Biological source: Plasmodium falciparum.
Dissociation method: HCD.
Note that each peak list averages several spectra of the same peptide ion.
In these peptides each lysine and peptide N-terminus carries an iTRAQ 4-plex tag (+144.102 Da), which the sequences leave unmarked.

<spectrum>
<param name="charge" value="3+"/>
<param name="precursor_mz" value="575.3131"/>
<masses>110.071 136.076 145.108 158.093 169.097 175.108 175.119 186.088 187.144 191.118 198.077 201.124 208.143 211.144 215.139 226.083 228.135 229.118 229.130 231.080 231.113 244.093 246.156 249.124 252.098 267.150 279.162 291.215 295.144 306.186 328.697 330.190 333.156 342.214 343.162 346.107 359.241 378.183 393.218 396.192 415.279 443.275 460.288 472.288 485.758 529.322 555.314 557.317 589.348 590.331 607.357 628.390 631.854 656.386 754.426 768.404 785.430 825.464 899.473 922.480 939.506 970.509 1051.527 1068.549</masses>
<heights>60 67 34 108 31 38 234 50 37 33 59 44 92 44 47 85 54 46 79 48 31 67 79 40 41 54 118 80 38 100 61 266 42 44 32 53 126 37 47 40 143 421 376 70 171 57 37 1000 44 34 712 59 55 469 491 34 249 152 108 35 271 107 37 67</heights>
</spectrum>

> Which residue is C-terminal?
Arginine (R).

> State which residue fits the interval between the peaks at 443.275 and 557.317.
Observed 114.042, residue mass 114.043, matched to asparagine (N).

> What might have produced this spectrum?
ANINVENAFFTLAR
Match confidence: 0.99
Not ruled out: none close

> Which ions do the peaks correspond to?
tag ion at 145.108, y1-NH3 at 158.093, y1 at 175.119, internal NA at 186.088, internal TL-CO at 187.144, internal VE-CO at 201.124, internal TL at 215.139, internal EN-H2O at 226.083, internal NI at 228.135, internal VE at 229.118, y2-NH3 at 229.130, internal FT-H2O at 231.113, internal EN at 244.093, y2 at 246.156, internal FT at 249.124, internal FF-CO at 267.150, internal FF at 295.144, b2 at 330.190, internal NAF at 333.156, y3-NH3 at 342.214, internal NVE at 343.162, y3 at 359.241, internal FFT-H2O at 378.183, internal FFT at 396.192, a3 at 415.279, b3 at 443.275, y4 at 460.288, a4 at 529.322, b4 at 557.317, y5-H2O at 589.348, y5-NH3 at 590.331, y5 at 607.357, a5 at 628.390, b5 at 656.386, y6 at 754.426, b6-NH3 at 768.404, b6 at 785.430, y7 at 825.464, b7 at 899.473, y8-NH3 at 922.480, y8 at 939.506, b8 at 970.509, y9-NH3 at 1051.527, y9 at 1068.549